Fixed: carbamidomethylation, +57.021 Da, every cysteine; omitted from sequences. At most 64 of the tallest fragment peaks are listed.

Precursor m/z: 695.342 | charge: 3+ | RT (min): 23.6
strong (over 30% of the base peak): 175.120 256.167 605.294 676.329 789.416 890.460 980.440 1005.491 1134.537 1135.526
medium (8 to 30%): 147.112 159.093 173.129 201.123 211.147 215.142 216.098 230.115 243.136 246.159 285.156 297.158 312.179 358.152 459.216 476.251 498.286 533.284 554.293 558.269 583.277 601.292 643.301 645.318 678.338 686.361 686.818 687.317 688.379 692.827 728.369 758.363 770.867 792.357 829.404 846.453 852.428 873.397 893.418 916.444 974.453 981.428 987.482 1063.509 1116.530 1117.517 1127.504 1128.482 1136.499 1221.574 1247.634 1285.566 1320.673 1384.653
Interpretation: LSNTQGVVSAFSTM[+15.9949]M[+15.9949]SVHR [very high, 99%]
PTMs: oxidation on M14 and oxidation on M15; Explained intensity: 29%; Bonds covered: 13 of 18; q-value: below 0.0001; Source protein: ATP synthase peripheral stalk subunit OSCP, mitochondrial (ATP5PO, P48047); Protein positions: 118-136
What each peak is: 175.120: y1; 980.440: y8; 1285.566: y11; 1221.574: y11-64; 312.179: y2; 1063.509: y9-64; 201.123: b2; 1127.504: y9; 173.129: a2; 498.286: y4; 770.867: y14^2+; 643.301: y11^2+; 692.827: y12^2+; 893.418: y7; 297.158: b3-18; 829.404: y7-64; 601.292: b6; 645.318: y5; 1384.653: y12; 792.357: y6; 583.277: b6-18; 285.156: internal-QGV
Looks chimeric with: AALEDTLAETEAR (2+, m/z 695.35): 246.159: y2; 256.167: b3; 476.251: y4; 605.294: y5; 676.329: y6; 789.416: y7; 890.460: y8; 1005.491: y9; 1134.537: y10

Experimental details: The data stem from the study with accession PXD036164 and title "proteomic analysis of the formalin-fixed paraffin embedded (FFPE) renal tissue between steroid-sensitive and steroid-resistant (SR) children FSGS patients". Organism: Homo sapiens. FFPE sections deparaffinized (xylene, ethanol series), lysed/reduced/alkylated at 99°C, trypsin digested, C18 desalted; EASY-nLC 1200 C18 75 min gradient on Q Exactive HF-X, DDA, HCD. Recorded for this sample: material: kidney biopsy, formalin-fixed paraffin-embedded; clinical group: focal segmental glomerulosclerosis (children). Enzyme used for proteolysis: trypsin. Peptide fragmentation: HCD.